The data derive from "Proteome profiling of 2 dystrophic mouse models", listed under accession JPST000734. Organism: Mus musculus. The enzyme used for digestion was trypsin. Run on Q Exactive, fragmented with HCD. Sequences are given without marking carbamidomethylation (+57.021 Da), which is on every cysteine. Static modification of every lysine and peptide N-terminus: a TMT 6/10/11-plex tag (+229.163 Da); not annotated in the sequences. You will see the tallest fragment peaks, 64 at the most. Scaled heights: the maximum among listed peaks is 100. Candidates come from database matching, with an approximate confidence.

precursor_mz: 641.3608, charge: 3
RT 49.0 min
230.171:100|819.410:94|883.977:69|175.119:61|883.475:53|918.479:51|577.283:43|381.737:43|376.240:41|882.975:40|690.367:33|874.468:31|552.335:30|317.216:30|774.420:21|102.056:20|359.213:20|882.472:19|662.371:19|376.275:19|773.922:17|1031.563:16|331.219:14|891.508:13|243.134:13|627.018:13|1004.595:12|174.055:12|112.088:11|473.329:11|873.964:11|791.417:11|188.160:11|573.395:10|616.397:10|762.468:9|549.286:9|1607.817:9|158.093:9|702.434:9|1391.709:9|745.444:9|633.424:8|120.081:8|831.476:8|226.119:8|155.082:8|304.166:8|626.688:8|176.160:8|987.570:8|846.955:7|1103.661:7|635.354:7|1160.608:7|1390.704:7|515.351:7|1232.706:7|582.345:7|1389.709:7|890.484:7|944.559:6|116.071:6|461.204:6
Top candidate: EW[Dioxidation]LEVLEETKR (confidence 90%)
Precursor mass error: +2.3 ppm | Share of listed intensity explained: 64% | Protein: Exocyst complex component 8 (Exoc8, Q6PGF7) | Protein positions: 263-273 | Species: Mus musculus | Measured neutral mass: 1921.061 Da
Annotation:
102.06 Imm-E
112.09 Imm-R-17
158.09 y1-17
175.12 y1
230.17 cleaved tag
243.13 int LE
317.22 y3^2
331.22 a1
359.21 b1
381.74 y4^2
461.20 int W[Dioxidation]LE
515.35 y2-17
549.29 a2
552.34 y7^2
577.28 b2
616.40 y3-17
633.42 y3
635.35 parent-18^3
662.37 a3
690.37 b3
745.44 y4-17
762.47 y4
773.92 y10-17^2
774.42 y10-17^2 iso1
791.42 a4
819.41 b4
890.48 a5
891.51 y5
918.48 b5
987.57 y6-17
1004.60 y6
1031.56 b6
1103.66 y7
1160.61 b7
1232.71 y8
1390.70 b9
1391.71 b9 iso1